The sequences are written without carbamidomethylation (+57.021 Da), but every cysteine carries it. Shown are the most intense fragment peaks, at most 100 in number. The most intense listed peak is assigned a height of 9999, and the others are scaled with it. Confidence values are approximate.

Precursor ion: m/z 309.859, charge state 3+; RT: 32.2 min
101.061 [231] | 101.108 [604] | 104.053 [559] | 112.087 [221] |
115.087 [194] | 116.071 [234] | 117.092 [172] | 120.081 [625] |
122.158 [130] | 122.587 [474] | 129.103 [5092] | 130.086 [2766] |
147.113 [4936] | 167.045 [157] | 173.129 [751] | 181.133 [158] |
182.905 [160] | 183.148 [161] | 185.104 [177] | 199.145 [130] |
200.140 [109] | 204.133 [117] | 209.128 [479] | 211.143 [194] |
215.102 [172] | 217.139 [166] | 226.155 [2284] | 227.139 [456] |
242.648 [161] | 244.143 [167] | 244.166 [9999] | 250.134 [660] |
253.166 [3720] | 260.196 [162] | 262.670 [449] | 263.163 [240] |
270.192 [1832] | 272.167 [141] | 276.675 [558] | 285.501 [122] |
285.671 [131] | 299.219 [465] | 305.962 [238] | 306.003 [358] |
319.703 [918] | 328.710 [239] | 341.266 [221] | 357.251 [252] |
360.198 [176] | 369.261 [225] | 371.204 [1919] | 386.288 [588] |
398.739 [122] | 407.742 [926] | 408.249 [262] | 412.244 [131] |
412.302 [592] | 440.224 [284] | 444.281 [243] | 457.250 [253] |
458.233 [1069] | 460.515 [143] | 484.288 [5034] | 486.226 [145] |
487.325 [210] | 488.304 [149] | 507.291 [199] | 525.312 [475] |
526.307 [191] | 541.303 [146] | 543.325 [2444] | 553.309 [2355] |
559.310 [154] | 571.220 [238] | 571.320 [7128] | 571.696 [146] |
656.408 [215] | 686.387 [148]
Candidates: {"IRVDSLPK": "almost certain, 99%"}
Modified residues: none | Intensity explained: 80% | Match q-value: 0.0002 | From protein: Bypass of forespore C C-terminal domain-containing protein (CD630_28080, Q183P2) | Position in protein: 175-182 | Order not shown by the fragments: none
Ion assignments: [(101.108, "K immonium"), (112.087, "R-NH3 immonium"), (122.587, "y2^2"), (129.103, "y1-H2O"), (130.086, "y1-NH3"), (147.113, "y1"), (183.148, "LP-CO internal"), (211.143, "LP internal"), (215.102, "VD internal"), (226.155, "y2-H2O"), (227.139, "y2-NH3"), (242.648, "b4^2"), (244.166, "y2"), (253.166, "b2-NH3"), (270.192, "b2"), (272.167, "y7^3"), (341.266, "a3"), (357.251, "y3"), (369.261, "b3"), (371.204, "RVD internal"), (398.739, "y7-H2O^2"), (407.742, "y7^2"), (444.281, "y4"), (458.233, "RVDS internal"), (484.288, "b4"), (541.303, "y5-H2O"), (543.325, "a5"), (553.309, "b5-H2O"), (559.310, "y5"), (571.320, "b5")]

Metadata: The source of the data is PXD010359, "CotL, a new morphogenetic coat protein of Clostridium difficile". Sample species: Clostridioides difficile 630. Recorded for this sample: strain: 630; material: spores; extract: total spore proteins, urea 8 M. The protein sample was treated with trypsin for digestion. Instrument = Q Exactive HF; fragmentation = HCD.